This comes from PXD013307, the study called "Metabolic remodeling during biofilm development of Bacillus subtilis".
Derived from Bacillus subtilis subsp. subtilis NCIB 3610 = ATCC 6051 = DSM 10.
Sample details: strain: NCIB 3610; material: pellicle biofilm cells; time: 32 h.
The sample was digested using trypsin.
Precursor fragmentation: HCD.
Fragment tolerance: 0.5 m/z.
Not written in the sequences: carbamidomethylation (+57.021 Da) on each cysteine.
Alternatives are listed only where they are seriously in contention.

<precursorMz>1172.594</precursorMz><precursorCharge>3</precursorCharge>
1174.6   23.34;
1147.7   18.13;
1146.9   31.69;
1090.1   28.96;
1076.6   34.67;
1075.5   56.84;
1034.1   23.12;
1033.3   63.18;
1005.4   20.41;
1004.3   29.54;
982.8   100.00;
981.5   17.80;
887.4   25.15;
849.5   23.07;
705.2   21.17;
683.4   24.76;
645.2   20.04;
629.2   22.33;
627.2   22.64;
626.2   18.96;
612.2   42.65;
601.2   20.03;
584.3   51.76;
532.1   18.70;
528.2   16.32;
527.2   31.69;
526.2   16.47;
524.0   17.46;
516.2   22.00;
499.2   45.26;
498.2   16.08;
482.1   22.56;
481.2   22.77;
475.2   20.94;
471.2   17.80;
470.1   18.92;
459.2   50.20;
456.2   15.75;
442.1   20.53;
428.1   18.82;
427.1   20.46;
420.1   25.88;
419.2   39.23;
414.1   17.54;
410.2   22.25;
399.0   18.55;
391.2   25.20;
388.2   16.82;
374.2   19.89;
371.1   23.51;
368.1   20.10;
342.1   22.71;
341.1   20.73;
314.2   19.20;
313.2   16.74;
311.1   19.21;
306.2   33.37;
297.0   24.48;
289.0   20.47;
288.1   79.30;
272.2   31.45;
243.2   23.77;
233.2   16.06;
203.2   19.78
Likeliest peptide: AMANAGISVDFFNITPSEIVYTVAGNKTETAQR
Confidence in the match: 90%
Monoisotopic mass: 3514.7402 Da
Matched intensity: 38%
Backbone bonds with an ion: 14 of 32
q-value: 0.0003
Order not shown by the fragments: A1-M2, A3-N4, S8-F12, N13-I14, P16-T22, G25-K27, T28-E29, A31-R33
Peaks accounted for: 203.2: b2; 371.1: b4-NH3; 374.2: y3; 388.2: b4; 442.1: b5-NH3; 459.2: b5; 475.2: y4; 498.2: b6-H2O; 499.2: b6-NH3; 516.2: b6; 629.2: b7; 705.2: y6; 982.8: y18^2+; 1004.3: y9; 1005.4: y9 M+1; 1033.3: y19^2+; 1075.5: y10; 1076.6: y10 M+1; 1146.9: y21^2+; 1174.6: y11